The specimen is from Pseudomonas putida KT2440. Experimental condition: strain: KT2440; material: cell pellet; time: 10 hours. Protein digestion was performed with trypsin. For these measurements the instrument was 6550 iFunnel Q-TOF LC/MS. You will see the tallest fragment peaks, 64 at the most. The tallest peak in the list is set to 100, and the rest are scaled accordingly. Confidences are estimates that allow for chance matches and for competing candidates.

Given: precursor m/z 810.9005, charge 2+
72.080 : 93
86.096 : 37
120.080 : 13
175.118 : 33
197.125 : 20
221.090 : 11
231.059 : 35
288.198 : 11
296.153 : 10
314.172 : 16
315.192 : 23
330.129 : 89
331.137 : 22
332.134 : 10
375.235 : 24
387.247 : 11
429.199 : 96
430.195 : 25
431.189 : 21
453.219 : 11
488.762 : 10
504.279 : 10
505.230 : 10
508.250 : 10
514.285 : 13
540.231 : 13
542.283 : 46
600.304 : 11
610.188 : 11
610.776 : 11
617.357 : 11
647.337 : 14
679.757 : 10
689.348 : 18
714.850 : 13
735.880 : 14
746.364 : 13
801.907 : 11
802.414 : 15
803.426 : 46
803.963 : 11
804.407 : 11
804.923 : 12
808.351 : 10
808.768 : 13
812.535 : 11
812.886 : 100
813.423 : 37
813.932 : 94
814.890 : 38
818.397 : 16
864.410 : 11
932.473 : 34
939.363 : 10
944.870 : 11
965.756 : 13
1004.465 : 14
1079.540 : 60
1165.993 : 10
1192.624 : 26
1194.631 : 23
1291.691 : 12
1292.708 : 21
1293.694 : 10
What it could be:
  DDVVIFEGELESLR, 99%
PTMs: none; Molecular formula: C71H113N17O26; Mass error: -11.0 ppm; Backbone bonds with an ion: 10 of 13; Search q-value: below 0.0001; Protein's organism: Pseudomonas putida; Order not fixed by the main ion series: G8-E9, S12-L13
Annotation:
72.080 : 93 = immonium V
86.096 : 37 = immonium L/I
120.080 : 13 = immonium F
175.118 : 33 = y1
197.125 : 20 = ?
221.090 : 11 = ?
231.059 : 35 = b2
288.198 : 11 = ?
296.153 : 10 = ?
314.172 : 16 = DVV internal
315.192 : 23 = ?
330.129 : 89 = b3
331.137 : 22 = ?
332.134 : 10 = ?
375.235 : 24 = y3
387.247 : 11 = ?
429.199 : 96 = b4
430.195 : 25 = ?
431.189 : 21 = ?
453.219 : 11 = ?
488.762 : 10 = ?
504.279 : 10 = y4
505.230 : 10 = ?
508.250 : 10 = ?
514.285 : 13 = a5
540.231 : 13 = ?
542.283 : 46 = b5
600.304 : 11 = ?
610.188 : 11 = ?
610.776 : 11 = ?
617.357 : 11 = y5
647.337 : 14 = ?
679.757 : 10 = ?
689.348 : 18 = b6
714.850 : 13 = ?
735.880 : 14 = ?
746.364 : 13 = ?
801.907 : 11 = parent-H2O 2+
802.414 : 15 = parent-H2O 2+ isotope
803.426 : 46 = y7
803.963 : 11 = ?
804.407 : 11 = ?
804.923 : 12 = ?
808.351 : 10 = ?
808.768 : 13 = ?
812.535 : 11 = ?
812.886 : 100 = ?
813.423 : 37 = ?
813.932 : 94 = ?
814.890 : 38 = ?
818.397 : 16 = b7
864.410 : 11 = ?
932.473 : 34 = y8
939.363 : 10 = ?
944.870 : 11 = ?
965.756 : 13 = ?
1004.465 : 14 = b9
1079.540 : 60 = y9
1165.993 : 10 = ?
1192.624 : 26 = y10
1194.631 : 23 = ?
1291.691 : 12 = y11
1292.708 : 21 = ?
1293.694 : 10 = ?